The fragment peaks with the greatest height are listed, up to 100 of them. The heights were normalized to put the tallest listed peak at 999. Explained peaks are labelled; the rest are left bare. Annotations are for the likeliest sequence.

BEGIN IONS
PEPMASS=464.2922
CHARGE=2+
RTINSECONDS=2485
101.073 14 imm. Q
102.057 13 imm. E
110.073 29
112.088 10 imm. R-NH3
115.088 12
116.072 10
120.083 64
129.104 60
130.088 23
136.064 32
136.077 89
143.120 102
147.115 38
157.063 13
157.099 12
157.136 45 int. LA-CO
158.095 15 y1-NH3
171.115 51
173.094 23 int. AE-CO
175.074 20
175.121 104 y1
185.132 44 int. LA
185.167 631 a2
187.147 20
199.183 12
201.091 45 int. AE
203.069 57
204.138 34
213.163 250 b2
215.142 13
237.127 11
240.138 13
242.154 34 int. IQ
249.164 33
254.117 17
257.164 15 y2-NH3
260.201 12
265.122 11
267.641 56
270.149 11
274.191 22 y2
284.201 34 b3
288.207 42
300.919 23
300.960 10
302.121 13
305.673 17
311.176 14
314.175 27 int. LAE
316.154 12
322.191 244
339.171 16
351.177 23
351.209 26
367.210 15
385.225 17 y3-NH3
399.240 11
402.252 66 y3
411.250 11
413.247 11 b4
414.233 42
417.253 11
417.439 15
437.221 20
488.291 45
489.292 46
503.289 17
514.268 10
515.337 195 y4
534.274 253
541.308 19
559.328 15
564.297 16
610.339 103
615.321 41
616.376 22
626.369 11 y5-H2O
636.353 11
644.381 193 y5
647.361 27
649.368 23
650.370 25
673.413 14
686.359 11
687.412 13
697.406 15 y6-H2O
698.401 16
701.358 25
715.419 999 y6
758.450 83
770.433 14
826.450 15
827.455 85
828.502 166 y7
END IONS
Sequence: VLAEIQVR, probability 0.99
Elemental formula: C41H74N12O12
Precursor mass error: +16.1 ppm
Explained intensity: 56%
Cleavages seen: 7 of 7
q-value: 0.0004
Order not fixed by the main ion series: none
Probable second peptide in the scan: LERPNPATYFGK, charge 3, m/z 464.92; its peaks: y1 147.115, y2 204.138, y3 351.209, b3 399.240, b5 610.339, y5 615.321, y6 686.359

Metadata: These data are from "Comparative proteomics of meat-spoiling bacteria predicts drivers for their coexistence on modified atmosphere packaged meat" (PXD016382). Conditions of this sample: material: bacterial cells; medium: meat simulation medium; time: exponential growth phase. Digestion enzyme: trypsin. MS/MS on Q Exactive HF-X, fragmentation by HCD.